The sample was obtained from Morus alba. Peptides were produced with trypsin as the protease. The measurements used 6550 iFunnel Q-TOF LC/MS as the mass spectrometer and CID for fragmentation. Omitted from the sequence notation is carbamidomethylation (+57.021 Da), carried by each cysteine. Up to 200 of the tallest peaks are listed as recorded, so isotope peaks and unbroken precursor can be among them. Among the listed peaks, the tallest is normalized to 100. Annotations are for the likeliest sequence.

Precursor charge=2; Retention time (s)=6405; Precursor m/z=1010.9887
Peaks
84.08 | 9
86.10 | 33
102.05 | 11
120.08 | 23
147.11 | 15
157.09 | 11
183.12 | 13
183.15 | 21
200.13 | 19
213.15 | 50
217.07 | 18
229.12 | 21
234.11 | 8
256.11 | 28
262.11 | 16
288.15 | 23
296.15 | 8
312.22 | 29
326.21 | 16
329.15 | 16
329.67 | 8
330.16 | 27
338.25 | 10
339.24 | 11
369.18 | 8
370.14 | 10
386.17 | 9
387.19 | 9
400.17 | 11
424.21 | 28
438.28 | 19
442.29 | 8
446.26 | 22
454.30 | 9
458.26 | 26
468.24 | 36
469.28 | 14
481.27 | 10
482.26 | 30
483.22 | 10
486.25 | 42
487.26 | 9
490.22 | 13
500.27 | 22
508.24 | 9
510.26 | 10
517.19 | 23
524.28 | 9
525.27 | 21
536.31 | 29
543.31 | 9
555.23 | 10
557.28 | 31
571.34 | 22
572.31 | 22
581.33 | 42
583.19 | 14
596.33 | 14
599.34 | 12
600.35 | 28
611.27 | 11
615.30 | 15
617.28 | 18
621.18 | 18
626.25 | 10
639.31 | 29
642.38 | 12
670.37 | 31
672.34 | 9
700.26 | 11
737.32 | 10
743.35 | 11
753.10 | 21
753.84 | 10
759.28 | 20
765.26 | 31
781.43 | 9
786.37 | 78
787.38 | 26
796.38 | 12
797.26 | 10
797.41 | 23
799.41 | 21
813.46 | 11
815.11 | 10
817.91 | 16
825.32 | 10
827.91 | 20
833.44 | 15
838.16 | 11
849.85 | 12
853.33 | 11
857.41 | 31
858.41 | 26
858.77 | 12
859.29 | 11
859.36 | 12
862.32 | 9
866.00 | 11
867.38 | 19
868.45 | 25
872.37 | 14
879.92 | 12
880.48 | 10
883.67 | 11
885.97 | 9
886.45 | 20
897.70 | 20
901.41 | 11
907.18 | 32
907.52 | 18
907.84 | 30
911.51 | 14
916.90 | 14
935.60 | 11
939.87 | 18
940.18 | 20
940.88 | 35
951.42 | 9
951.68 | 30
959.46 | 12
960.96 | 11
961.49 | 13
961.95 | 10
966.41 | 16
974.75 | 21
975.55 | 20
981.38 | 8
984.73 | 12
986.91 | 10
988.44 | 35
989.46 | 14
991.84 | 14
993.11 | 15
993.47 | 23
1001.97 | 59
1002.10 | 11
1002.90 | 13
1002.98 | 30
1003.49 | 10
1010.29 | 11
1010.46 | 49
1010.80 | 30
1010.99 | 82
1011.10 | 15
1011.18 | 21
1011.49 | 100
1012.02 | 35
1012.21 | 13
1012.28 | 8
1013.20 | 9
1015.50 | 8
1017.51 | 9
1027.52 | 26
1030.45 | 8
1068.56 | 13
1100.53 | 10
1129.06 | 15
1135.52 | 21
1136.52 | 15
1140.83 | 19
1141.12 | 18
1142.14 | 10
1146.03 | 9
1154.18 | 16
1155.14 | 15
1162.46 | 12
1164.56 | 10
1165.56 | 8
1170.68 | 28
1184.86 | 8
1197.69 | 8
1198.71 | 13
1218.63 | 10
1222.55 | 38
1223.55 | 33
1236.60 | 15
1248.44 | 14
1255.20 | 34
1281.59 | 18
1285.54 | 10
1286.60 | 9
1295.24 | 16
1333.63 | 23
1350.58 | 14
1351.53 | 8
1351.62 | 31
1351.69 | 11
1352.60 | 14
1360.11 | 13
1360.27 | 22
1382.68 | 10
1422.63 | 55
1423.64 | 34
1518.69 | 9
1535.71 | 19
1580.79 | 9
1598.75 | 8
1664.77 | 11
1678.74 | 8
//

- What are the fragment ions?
  84.08 immonium K-NH3, 86.10 immonium L/I, 120.08 immonium F, 147.11 y1, 157.09 b2, 330.16 int. ISE, 387.19 int. GISE, 424.21 y3, 458.26 a5, 468.24 b5-H2O, 486.25 b5, 508.24 y4-NH3, 525.27 y4, 571.34 a6, 581.33 b6-H2O, 599.34 b6, 639.31 y5, 642.38 a7, 670.37 b7, 786.37 y6, 787.38 y6 13C, 799.41 b8, 857.41 y7, 858.41 y7 13C, 867.38 y15-H2O++, 868.45 b9-H2O, 886.45 b9, 988.44 y8, 1001.97 precursor-H2O++, 1015.50 b10-H2O, 1135.52 y9, 1136.52 y9 13C, 1164.56 b11, 1165.56 b11 13C, 1222.55 y10, 1223.55 y10 13C, 1382.68 b13, 1422.63 y12, 1518.69 y13-NH3, 1535.71 y13, 1664.77 y14

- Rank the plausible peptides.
  #1 VGISEIAESFMAFNTNYK | 99%

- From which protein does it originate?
  mitochondrial processing peptidase (L484_021009, W9QID6, Morus notabilis), residues 386 to 403.

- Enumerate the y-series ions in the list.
  y1, y3, y4, y5, y6, y7, y8, y9, y10, y12, y13 and y14.

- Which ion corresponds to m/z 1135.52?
  Ion: y9. m/z: 1135.52. Corresponds to the last 9 residues (FMAFNTNYK), charge 1+.